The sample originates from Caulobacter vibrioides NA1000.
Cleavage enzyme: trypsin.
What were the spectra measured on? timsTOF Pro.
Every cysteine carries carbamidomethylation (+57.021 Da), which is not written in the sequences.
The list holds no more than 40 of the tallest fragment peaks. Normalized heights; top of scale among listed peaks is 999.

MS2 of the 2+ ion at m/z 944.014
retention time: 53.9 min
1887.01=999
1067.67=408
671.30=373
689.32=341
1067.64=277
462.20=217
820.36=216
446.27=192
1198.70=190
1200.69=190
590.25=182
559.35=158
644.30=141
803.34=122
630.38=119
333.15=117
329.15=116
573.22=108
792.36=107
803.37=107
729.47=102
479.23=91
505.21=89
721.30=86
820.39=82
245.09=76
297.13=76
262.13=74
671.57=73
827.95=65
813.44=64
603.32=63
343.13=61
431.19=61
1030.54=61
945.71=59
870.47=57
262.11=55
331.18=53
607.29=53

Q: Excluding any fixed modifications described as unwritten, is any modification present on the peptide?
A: Modifications to report: none.

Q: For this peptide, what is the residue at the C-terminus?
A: Arginine, symbol R.

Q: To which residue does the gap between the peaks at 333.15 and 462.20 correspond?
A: A difference of 129.05 is observed; it matches glutamate (E), residue mass 129.04.

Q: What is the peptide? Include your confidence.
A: FNAEQVMPQIVALGITR (prob. 0.99)

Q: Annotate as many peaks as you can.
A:
- 245.09: b2-17
- 262.11: b2
- 333.15: b3
- 446.27: y4
- 462.20: b4
- 559.35: y5
- 573.22: b5-17
- 590.25: b5
- 630.38: y6
- 671.30: b6-18
- 689.32: b6
- 729.47: y7
- 792.36: a7
- 803.34: b7-17
- 813.44: y15^2
- 820.36: b7
- 870.47: y16^2
- 1067.67: y10
- 1198.70: y11
- 1887.01: precursor

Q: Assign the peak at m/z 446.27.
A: m/z 446.27 corresponds to y4, i.e. the last 4 residues (GITR), charge 1+.

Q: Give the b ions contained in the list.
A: b2, b3, b4, b5, b6 and b7.